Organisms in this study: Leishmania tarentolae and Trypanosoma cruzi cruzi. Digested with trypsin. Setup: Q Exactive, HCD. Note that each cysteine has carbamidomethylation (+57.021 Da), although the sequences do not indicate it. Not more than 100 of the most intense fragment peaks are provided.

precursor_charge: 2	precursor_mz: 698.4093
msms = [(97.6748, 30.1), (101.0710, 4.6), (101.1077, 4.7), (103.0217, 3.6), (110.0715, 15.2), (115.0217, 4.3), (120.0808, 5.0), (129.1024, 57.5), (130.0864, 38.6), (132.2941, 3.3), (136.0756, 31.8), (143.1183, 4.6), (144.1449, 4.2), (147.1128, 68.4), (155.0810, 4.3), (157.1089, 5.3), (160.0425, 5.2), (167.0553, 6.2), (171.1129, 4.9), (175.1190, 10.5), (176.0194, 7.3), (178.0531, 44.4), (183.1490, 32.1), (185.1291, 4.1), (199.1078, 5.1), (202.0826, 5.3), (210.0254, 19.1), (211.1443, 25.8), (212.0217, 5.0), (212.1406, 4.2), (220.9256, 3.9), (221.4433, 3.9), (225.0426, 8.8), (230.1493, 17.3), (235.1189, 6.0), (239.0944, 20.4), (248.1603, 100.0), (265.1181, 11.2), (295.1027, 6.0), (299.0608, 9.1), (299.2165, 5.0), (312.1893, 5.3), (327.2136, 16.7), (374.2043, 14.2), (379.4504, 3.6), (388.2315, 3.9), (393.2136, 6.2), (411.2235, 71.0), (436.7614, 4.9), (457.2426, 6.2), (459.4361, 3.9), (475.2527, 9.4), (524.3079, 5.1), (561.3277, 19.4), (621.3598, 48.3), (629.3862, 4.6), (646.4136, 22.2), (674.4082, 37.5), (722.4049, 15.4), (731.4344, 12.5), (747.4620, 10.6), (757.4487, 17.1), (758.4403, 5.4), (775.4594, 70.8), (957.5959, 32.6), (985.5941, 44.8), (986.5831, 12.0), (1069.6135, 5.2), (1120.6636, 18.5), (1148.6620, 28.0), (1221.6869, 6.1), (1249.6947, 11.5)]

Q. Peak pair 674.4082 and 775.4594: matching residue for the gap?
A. The match is threonine (T): gap 101.0512, residue mass 101.0477.

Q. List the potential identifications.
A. RGLPHITPIYTK (prob. 99%)

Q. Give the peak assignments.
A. 147.1128 y1; 248.1603 y2; 411.2235 y3; 524.3079 y4; 621.3598 y5; 722.4049 y6; 1069.6135 y9; 327.2136 b3; 561.3277 b5; 674.4082 b6; 775.4594 b7; 388.2315 b7 2+; 436.7614 b8 2+; 985.5941 b9; 1148.6620 b10; 1249.6947 b11; 129.1024 y1-H2O; 130.0864 y1-NH3; 230.1493 y2-H2O; 393.2136 y3-H2O; 1221.6869 y11-H2O; 757.4487 b7-H2O; 299.2165 a3; 646.4136 a6; 747.4620 a7; 957.5959 a9; 1120.6636 a10; 143.1183 int GL-CO; 171.1129 int GL; 183.1490 int LP-CO; 199.1078 int TP; 211.1443 int LP; 235.1189 int PH; 265.1181 int YT; 312.1893 int ITP; 374.2043 int PIY; 475.2527 int TPIY; 101.1077 immonium K; 110.0715 immonium H; 136.0756 immonium Y

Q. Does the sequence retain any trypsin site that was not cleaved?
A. Count: 1. Location: after R1.

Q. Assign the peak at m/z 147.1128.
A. The annotation at m/z 147.1128 is y1, which stands for the last residue (K), charge 1+.

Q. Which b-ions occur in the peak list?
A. b3, b5, b6, b7, b8, b9, b10 and b11.

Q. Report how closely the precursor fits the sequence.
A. +0.4 ppm, based on a calculated m/z of 698.4090.